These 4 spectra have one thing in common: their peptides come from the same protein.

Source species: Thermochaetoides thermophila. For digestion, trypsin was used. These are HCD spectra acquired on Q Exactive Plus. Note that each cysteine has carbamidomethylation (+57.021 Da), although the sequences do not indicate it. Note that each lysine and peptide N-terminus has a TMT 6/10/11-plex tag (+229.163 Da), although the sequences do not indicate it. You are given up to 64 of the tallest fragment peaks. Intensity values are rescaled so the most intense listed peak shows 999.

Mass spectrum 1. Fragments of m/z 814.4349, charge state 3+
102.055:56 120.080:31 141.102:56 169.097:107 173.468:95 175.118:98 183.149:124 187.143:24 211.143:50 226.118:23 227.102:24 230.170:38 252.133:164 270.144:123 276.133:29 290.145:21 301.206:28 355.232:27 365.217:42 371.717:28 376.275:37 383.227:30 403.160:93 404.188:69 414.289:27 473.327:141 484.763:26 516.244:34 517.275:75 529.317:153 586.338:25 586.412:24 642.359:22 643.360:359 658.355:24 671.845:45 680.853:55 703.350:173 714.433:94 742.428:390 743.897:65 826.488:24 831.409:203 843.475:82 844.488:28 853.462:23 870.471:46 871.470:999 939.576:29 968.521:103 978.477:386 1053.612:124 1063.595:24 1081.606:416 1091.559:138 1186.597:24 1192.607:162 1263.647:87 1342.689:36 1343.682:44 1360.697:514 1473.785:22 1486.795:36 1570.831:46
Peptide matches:
1. ALDGGVEPLPATLFQWLNDR (99%)
Annotated peaks: 102.055 is imm E; 120.080 is imm F; 141.102 is int(PA-CO); 169.097 is int(PA); 175.118 is y1; 183.149 is int(PL-CO); 211.143 is int(PL); 227.102 is int(EP); 230.170 is tag ion; 252.133 is int(PAT-H2O); 270.144 is int(PAT); 276.133 is int(FQ); 290.145 is y2; 301.206 is b1; 383.227 is int(LPAT); 404.188 is y3; 414.289 is b2; 517.275 is y4; 529.317 is b3; 586.338 is b4; 643.360 is b5; 658.355 is int(PATLFQ); 671.845 is y11-H2O^2; 680.853 is y11^2; 703.350 is y5; 714.433 is a6; 742.428 is b6; 831.409 is y6; 843.475 is a7; 853.462 is b7-H2O; 871.470 is b7; 968.521 is b8; 978.477 is y7; 1053.612 is a9; 1063.595 is b9-H2O; 1081.606 is b9; 1091.559 is y8; 1192.607 is y9; 1263.647 is y10; 1342.689 is y11-H2O; 1343.682 is y11-NH3; 1360.697 is y11; 1473.785 is y12; 1570.831 is y13

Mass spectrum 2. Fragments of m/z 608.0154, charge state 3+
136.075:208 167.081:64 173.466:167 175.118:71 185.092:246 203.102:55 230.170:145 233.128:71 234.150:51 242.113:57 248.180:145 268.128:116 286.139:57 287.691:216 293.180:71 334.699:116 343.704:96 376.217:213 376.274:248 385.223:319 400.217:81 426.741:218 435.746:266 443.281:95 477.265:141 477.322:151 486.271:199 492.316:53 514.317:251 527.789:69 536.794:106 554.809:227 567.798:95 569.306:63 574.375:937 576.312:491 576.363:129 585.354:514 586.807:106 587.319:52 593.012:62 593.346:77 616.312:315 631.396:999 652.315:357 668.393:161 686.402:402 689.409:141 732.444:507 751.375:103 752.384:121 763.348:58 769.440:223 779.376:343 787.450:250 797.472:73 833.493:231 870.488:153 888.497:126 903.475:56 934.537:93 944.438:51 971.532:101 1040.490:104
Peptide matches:
1. AAAAATTTTTTGPTK (99%)
Annotated peaks: 185.092 is int(TT-H2O); 203.102 is int(TT); 230.170 is tag ion; 287.691 is y3^2; 376.274 is y1; 443.281 is b3; 477.322 is y2; 514.317 is b4; 574.375 is y3; 585.354 is b5; 631.396 is y4; 668.393 is b6-H2O; 686.402 is b6; 732.444 is y5; 769.440 is b7-H2O; 787.450 is b7; 833.493 is y6; 870.488 is b8-H2O; 888.497 is b8; 934.537 is y7; 971.532 is b9-H2O
Probably co-isolated: EEAGYPYQPHENR, 3+, precursor 606.96. Ions: 175.118 is y1; 616.312 is b4; 652.315 is y5; 779.376 is b5; 1040.490 is y8

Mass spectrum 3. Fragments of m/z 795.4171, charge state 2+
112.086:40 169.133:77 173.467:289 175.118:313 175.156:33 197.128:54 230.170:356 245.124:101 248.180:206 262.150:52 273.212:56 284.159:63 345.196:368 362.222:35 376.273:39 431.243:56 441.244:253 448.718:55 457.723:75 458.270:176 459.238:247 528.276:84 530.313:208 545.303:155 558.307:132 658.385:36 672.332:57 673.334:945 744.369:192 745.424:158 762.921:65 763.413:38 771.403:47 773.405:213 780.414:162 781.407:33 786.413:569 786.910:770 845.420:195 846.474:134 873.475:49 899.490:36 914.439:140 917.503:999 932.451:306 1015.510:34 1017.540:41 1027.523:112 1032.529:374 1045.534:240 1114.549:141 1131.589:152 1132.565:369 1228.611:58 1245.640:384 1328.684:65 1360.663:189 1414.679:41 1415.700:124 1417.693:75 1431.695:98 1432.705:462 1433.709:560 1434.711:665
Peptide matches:
1. DNVDATSISPVSR (99%)
Annotated peaks: 112.086 is imm R-NH3; 169.133 is int(PV-CO); 175.118 is y1; 197.128 is int(PV); 230.170 is tag ion; 245.124 is y2-NH3; 262.150 is y2; 284.159 is int(SPV); 345.196 is b1; 431.243 is a2; 441.244 is y4-NH3; 458.270 is y4; 459.238 is b2; 528.276 is y5-NH3; 530.313 is a3; 545.303 is y5; 558.307 is b3; 658.385 is y6; 673.334 is b4; 744.369 is b5; 745.424 is y7; 786.413 is p-H2O^2; 786.910 is p-NH3^2; 845.420 is b6; 846.474 is y8; 899.490 is y9-H2O; 914.439 is b7-H2O; 917.503 is y9; 932.451 is b7; 1015.510 is y10-NH3; 1017.540 is a8; 1027.523 is b8-H2O; 1032.529 is y10; 1045.534 is b8; 1114.549 is b9-H2O; 1131.589 is y11; 1132.565 is b9; 1228.611 is y12-NH3; 1245.640 is y12; 1328.684 is b11

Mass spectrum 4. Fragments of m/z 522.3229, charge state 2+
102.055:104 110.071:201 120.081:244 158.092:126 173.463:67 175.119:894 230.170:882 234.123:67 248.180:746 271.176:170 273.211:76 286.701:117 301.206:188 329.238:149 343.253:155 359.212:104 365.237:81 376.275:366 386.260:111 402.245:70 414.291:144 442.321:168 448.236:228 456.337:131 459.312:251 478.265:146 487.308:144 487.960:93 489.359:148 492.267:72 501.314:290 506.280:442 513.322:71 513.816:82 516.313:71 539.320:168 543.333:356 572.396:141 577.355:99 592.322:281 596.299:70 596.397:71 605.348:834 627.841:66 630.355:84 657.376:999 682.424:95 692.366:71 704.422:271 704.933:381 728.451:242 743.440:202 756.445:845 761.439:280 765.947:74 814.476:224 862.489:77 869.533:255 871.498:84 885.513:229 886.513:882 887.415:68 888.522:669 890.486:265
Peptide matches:
1. ALENVLR (99%)
Annotated peaks: 102.055 is imm E; 158.092 is y1-NH3; 175.119 is y1; 230.170 is tag ion; 271.176 is y2-NH3; 273.211 is a1; 301.206 is b1; 414.291 is b2; 501.314 is y4; 513.322 is p-H2O^2; 543.333 is b3; 630.355 is y5; 657.376 is b4; 728.451 is a5; 743.440 is y6; 756.445 is b5; 869.533 is b6

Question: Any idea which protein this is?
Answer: Nucleoporin NUP85 (NUP85, G0SDQ4, Chaetomium thermophilum).

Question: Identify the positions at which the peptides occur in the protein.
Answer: AAAAATTTTTTGPTK (193-207), ALDGGVEPLPATLFQWLNDR (403-422), ALENVLR (490-496), DNVDATSISPVSR (958-970).

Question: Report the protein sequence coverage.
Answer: 5% (55 of 1169 residues).